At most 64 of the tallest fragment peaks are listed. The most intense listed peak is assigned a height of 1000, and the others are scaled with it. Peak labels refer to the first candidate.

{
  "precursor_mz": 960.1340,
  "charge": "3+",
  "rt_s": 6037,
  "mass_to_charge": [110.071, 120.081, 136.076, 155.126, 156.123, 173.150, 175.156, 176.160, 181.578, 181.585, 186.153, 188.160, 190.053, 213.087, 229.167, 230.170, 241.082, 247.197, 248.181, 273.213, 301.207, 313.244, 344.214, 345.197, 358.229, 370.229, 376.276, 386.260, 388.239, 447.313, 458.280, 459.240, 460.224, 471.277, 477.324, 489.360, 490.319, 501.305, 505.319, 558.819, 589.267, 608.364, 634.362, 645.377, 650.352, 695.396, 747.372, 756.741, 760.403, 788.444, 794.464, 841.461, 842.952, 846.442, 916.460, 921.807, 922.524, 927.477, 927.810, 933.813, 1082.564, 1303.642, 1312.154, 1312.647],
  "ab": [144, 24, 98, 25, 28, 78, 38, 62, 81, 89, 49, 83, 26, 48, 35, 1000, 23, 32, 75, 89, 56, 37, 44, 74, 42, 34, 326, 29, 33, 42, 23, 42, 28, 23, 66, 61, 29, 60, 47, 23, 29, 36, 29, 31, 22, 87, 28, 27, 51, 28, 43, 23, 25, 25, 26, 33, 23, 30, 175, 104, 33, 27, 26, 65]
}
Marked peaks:
376.276 y1 +K[TMT6plex]
477.324 y2 +T
608.364 y3 +M
695.396 y4 +S
794.464 y5 +V
922.524 y6 +Q
301.207 b1 +[TMT6plex]-A
388.239 b2 +S
747.372 b5 +TEE
846.442 b6 +V
370.229 b2-H2O
471.277 b3-H2O
273.213 a1
927.477 parent-H3PO4+++
230.170 whole tag
Likeliest peptide: [TMT6plex]-ASTEEVSQERSENS[Phospho]IQVSMTK[TMT6plex] (0.40); or [TMT6plex]-ASTEEVS[Phospho]QERSENSIQVSMTK[TMT6plex] (0.30); or [TMT6plex]-ASTEEVSQERS[Phospho]ENSIQVSMTK[TMT6plex] (0.30)
These differ only in where the modification sits.
Protein: Endonuclease ALBA3 (ALBA3, Q8IJX8) | Residues: 2-22 | Protein's organism: Plasmodium falciparum

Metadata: The sample material stems from Plasmodium falciparum 3D7. Sample conditions: strain: 3D7 DiCre PP7-HA:loxP; material: schizonts (saponin-lysed parasite pellet); medium: RPMI 1640 with Albumax II in human erythrocytes; extract: SMOAC phosphopeptide enrichment, basic reversed-phase fractionation; tmt channels: vehicle (DMSO) vs rapamycin-induced PP7 disruption, 5 each; fraction: fraction 4. Digestion enzyme: trypsin. The mass spectrometer used was Orbitrap Eclipse, with HCD as the fragmentation method.